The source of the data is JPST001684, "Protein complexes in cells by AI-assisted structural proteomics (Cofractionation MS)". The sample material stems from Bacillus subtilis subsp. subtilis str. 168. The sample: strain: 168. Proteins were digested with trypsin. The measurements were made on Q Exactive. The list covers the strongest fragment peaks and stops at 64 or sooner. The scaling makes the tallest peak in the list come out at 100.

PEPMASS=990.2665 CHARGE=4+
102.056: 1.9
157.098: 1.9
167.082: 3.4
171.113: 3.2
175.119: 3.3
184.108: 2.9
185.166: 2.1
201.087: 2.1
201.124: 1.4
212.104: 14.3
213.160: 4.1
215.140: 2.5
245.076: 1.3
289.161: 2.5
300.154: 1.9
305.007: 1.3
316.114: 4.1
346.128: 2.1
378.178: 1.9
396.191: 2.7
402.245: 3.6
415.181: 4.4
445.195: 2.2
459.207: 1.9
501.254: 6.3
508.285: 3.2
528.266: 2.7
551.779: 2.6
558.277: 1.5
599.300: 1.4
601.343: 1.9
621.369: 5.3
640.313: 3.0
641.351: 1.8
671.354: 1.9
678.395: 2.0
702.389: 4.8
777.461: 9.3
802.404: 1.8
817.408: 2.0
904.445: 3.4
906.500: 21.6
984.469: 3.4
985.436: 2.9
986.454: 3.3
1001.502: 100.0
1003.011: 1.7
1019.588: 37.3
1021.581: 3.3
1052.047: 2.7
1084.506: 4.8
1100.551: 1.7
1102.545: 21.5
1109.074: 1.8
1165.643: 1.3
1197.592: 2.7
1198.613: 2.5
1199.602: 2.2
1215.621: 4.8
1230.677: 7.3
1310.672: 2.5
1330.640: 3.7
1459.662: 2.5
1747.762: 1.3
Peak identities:
y1: 175.12
y2: 289.16
y3: 402.25
y5: 601.34
y6: 702.39
y7: 817.41
y8: 904.45
y9: 1001.50
y9²⁺: 501.25
y10: 1102.55
y10²⁺: 551.78
y11: 1215.62
y12: 1330.64
b2: 201.12
b5: 508.29
b6: 621.37
b7: 678.40
b8: 777.46
b9: 906.50
b10: 1019.59
b12: 1230.68
b20²⁺: 1052.05
y9-NH3: 984.47
y11-NH3: 1198.61
int GV: 157.10
int LG: 171.11
int PN-CO: 184.11
int VI-CO: 185.17
int AE: 201.09
int PN: 212.10
int VI: 213.16
int LT: 215.14
int ED: 245.08
int VAE: 300.15
int AED: 316.11
int VAED: 415.18
int SEEV: 445.20
int ISEE: 459.21
int PNPSMI: 640.31
E immonium: 102.06
Hits:
* VTGHLLGVEIPNPSMISEEVIIVAEDLTPSDTAQLNR - secure
Chemical formula: C172H285N45O59S
Theoretical neutral mass: 3957.0405 Da
Error: -0.9 ppm
Bond coverage: 20 of 36
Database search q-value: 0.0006
Order not fixed by the main ion series: V1-T2, G3-L5, P11-N12, P13-V20, I21-E25, A33-Q34